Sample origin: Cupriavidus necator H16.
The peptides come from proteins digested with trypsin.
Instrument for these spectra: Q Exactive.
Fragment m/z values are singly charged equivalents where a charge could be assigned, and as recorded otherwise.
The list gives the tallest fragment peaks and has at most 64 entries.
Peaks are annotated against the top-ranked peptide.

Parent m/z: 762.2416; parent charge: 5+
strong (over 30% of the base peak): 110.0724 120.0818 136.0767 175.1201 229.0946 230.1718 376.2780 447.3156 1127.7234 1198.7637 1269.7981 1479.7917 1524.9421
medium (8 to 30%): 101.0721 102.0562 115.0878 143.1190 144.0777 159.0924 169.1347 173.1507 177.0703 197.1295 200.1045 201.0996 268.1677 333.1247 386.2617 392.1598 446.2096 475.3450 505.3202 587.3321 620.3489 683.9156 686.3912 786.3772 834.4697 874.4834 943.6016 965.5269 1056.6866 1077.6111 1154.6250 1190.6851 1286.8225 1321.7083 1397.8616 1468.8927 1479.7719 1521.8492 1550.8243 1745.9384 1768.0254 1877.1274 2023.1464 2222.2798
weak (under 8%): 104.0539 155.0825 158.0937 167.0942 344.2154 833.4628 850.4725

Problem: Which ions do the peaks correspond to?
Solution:
376.2780 → y1 +K[+229.1629]
505.3202 → y2 +E
620.3489 → y3 +D
1077.6111 → y8
1877.1274 → y13
943.6016 → b4
1056.6866 → b5 +I
1127.7234 → b6 +A
1198.7637 → b7 +A
1269.7981 → b8 +A
1397.8616 → b9 +Q
1468.8927 → b10 +A
1768.0254 → b14
2023.1464 → y14-17
200.1045 → AGA internal
101.0721 → immonium Q
102.0562 → immonium E
120.0818 → immonium F
136.0767 → immonium Y
230.1718 → cleaved tag

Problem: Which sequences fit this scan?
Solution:
1. [+229.1629]-K[+229.1629]ENIIAAAQAGANGYVVK[+229.1629]PFTAATLDEK[+229.1629] 99%

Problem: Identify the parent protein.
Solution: Chemotaxis protein CheY (cheY1, Q0K4M9), residues 91 to 118.

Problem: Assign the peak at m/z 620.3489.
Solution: At m/z 620.3489 the ion is y3, which denotes the last 3 residues (DEK), charge 1+.

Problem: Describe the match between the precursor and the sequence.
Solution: We calculate m/z 762.2423, so the error is -1.0 ppm.